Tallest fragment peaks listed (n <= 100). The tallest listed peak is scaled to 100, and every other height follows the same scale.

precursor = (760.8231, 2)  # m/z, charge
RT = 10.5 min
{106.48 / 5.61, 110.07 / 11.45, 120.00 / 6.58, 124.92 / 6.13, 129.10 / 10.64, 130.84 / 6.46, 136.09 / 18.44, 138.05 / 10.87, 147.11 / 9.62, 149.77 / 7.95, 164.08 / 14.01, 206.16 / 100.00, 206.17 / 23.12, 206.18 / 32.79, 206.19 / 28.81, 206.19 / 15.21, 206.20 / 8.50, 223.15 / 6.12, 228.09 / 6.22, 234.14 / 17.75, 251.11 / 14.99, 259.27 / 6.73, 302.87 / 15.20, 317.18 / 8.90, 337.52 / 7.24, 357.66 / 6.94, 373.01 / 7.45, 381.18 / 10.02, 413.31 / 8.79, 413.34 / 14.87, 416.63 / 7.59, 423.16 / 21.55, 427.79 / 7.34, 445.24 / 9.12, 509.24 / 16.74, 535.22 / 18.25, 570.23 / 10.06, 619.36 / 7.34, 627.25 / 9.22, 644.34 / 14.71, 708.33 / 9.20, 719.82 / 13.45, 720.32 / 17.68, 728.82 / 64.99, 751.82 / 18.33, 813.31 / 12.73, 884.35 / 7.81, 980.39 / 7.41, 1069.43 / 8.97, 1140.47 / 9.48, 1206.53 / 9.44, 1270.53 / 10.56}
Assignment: (+26.02)-HSGDFGADAQGAM(+15.99)SK - moderate
Measured neutral mass: 1519.632 Da
Identified fragments: 110.07 imm(H) | 129.10 y1-H2O+ | 136.09 a1+ | 147.11 y1+ | 164.08 b1+ | 234.14 y2+ | 251.11 b2+ | 317.18 y3-CH4SO+ | 381.18 y3+ | 423.16 b4+ | 445.24 y5-CH4SO+ | 509.24 y5+ | 535.22 b11++ | 570.23 b5+ | 627.25 b6+ | 644.34 y7-CH4SO+ | 708.33 y7+ | 728.82 prec-CH4SO++ | 751.82 prec-H2O++ | 813.31 b8+ | 884.35 b9+ | 1069.43 b11+ | 1140.47 b12+ | 1206.53 y13-CH4SO+ | 1270.53 y13+

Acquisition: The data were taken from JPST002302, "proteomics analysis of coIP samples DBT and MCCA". The specimen is from Mus musculus. Experimental condition: treatment: anti-MCCA antibody pull-down. The proteins underwent trypsin digestion. The instrument was Q Exactive, and the fragmentation method was HCD.